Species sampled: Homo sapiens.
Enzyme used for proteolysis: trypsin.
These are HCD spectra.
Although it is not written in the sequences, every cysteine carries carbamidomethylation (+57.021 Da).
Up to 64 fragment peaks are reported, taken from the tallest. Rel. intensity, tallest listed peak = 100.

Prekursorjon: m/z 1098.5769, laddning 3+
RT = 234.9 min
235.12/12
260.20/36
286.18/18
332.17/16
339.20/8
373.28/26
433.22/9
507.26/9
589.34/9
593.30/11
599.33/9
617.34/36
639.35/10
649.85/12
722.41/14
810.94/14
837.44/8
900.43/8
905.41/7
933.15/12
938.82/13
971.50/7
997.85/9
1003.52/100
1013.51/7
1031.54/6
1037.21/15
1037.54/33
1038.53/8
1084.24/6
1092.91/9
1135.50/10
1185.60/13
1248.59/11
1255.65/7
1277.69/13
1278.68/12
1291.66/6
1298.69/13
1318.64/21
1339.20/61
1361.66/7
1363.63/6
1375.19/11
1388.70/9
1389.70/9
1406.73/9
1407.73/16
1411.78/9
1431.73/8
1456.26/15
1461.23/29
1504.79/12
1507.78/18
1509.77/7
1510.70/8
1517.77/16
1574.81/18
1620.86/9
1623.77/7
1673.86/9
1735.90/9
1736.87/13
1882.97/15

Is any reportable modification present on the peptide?
No.

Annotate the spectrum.
260.20 y2 +IK; 373.28 y3 +I; 722.41 y6 +SFD; 837.44 y7 +D; 1277.69 y11; 639.35 y11^2+; 1406.73 y12 +E; 1507.78 y13 +T; 1620.86 y14 +I; 810.94 y14^2+; 1735.90 y15 +D; 1882.97 y16 +F; 1339.20 y24^2+; 1407.73 y25^2+ +H; 1456.26 y26^2+ +P; 1504.79 y27^2+ +P; 1003.52 y27^3+; 1037.21 y28^3+ +T; 286.18 b3 +AIT; 617.34 b6 +PPH; 1185.60 b12; 593.30 b12^2+; 1298.69 b13 +I; 649.85 b13^2+; 1411.78 b14 +I; 1673.86 b16 +FD; 1037.54 b20^2+; 1461.23 b27^2+; 1517.77 b28^2+ +I; 1388.70 y12-18; 1389.70 y12-17; 599.33 b6-18; 589.34 a6; 1092.91 prec-17^3+; 235.12 internal PH; 332.17 internal PPH; 433.22 internal TPPH

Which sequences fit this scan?
AITPPHPASQANIIFDITEGNLRDSFDIIK, 99%